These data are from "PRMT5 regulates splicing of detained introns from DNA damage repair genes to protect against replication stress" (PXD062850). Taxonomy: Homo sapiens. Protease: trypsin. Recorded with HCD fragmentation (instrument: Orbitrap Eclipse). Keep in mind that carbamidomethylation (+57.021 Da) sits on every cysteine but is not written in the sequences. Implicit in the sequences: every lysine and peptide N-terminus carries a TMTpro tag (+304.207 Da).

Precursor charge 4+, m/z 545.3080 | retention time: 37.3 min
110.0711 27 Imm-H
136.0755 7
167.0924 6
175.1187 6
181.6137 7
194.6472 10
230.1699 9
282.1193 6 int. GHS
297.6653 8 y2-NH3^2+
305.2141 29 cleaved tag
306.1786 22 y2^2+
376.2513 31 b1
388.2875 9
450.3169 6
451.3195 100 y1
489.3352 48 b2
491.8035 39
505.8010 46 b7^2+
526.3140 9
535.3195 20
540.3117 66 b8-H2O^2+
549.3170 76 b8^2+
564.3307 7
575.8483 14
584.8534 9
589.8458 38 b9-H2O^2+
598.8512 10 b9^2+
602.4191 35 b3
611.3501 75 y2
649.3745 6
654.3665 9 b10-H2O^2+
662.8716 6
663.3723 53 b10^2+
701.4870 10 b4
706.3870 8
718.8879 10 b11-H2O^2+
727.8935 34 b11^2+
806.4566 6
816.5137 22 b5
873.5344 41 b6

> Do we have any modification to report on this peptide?
The answer is no.

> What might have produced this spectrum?
AIIVDGHSVEELCK
How sure: confident, 99%

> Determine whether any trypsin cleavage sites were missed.
Missed sites: 0.